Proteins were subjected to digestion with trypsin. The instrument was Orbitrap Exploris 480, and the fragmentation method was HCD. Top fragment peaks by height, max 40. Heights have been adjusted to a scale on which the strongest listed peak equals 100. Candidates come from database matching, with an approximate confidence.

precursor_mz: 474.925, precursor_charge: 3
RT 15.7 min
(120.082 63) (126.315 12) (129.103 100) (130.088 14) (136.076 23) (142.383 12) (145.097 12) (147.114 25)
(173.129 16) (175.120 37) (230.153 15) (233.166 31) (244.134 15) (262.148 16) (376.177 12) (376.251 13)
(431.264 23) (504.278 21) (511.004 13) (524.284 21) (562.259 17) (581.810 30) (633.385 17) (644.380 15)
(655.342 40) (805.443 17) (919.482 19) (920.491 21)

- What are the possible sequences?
  LFDKNGDGSITKK [0.99]

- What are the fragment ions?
  120.082 immonium F; 129.103 y1-H2O+; 130.088 y1-NH3+; 147.114 y1+; 233.166 a2+; 244.134 b4-NH3++; 376.251 y3+; 504.278 b4+; 524.284 y10++; 581.810 y11++; 633.385 y6+; 655.342 y12++; 805.443 y8+; 919.482 y9+; 920.491 y9+ M+1

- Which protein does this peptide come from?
  Calmodulin-like protein 12 (CML12, P25071), residues 19 to 31 (shared; other genes: 3).

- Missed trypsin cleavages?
  Yes; the enzyme missed 2, after K4 and K12.

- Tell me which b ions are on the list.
  b4.

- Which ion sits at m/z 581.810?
  The ion y11++ gives the peak at m/z 581.810; it corresponds to the last 11 residues (DKNGDGSITKK), charge 2+.